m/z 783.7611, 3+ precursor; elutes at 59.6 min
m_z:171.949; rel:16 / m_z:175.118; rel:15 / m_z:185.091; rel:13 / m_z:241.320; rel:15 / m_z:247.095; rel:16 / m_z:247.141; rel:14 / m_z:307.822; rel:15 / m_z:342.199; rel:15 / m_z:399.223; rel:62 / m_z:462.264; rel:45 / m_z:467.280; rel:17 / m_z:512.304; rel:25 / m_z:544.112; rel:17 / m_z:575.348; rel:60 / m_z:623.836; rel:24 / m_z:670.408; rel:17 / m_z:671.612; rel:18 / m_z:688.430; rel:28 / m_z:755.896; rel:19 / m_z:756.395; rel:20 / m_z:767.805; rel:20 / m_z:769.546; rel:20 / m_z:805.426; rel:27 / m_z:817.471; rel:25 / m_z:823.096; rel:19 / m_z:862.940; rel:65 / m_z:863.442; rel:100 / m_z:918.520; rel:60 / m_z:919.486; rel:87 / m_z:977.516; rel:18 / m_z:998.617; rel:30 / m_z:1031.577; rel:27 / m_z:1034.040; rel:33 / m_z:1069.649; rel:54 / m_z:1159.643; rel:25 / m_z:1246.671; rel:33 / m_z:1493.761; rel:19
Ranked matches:
1) LGLDLIDVTYSGATTAQVLRDK, probability 90%
PTMs: none
Formula: C103H173N27O35
Monoisotopic mass: 2348.2587 Da
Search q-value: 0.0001
Residues whose order the peaks leave open: L1-D4, T9-Y10, G12-A13, T14-K22
Peak identities: 863.442 = y16^2+ 13C; 919.486 = y17^2+; 862.940 = y16^2+; 399.223 = b4; 1246.671 = y12; 805.426 = y15^2+; 1031.577 = y9; 1159.643 = y11; 512.304 = b5; 623.836 = y12^2+; 756.395 = y14^2+ 13C; 755.896 = y14^2+; 1493.761 = y14-NH3; 342.199 = internal-LDL

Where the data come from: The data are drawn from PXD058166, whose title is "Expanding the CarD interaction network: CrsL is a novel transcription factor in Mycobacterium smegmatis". Organism(s): Mycolicibacterium smegmatis. Recorded for this sample: material: cells; genotype: ApeB-FLAG; treatment: anhydrotetracycline induction; dose: 10 ng/mL anhydrotetracycline; time: stationary phase (24 h); medium: Middlebrook 7H9 with 0.2% glycerol and 0.05% Tween 80; extract: anti-FLAG immunoprecipitation eluate. Enzyme used for proteolysis: trypsin. Spectra from Orbitrap Fusion Lumos, fragmentation method HCD.